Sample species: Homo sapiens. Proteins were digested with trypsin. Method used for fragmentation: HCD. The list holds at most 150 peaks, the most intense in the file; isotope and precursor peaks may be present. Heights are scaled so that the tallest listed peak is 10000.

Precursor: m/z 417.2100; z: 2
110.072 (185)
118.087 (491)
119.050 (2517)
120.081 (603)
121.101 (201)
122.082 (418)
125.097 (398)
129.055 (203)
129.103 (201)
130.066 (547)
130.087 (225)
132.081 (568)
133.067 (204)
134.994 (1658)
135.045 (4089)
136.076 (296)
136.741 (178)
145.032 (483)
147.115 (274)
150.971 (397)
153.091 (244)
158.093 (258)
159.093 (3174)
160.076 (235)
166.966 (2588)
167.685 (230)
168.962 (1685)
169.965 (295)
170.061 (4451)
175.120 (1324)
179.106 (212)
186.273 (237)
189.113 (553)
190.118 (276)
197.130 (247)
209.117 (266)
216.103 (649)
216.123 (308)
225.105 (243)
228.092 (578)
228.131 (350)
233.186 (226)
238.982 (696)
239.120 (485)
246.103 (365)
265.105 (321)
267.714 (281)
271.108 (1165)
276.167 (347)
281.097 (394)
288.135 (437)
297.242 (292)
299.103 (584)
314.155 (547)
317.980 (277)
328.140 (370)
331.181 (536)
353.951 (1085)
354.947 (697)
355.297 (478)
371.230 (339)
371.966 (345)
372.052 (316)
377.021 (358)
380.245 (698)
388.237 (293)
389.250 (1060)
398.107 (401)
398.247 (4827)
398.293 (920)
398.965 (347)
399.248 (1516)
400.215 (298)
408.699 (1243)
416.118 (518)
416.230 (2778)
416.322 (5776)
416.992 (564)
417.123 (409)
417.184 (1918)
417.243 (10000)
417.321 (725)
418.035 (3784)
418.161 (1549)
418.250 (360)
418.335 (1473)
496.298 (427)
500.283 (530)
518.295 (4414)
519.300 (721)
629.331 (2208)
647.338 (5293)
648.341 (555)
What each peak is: y1 (175.12), y2 (276.17), y3 (389.25), y4 (518.30), y5 (647.34), y1-17 (158.09), y4-18 (500.28), y5-18 (629.33), a2 (288.14), prec-17(2+) (408.70), Imm-W (159.09), y4 isotope (519.30), y5 isotope (648.34)
Sequence: WEELTR (90%)
PTMs: none
Theoretical neutral mass: 832.4079 Da
Organism: Homo sapiens
Observed mass: 832.405 Da
Residues whose order the peaks leave open: none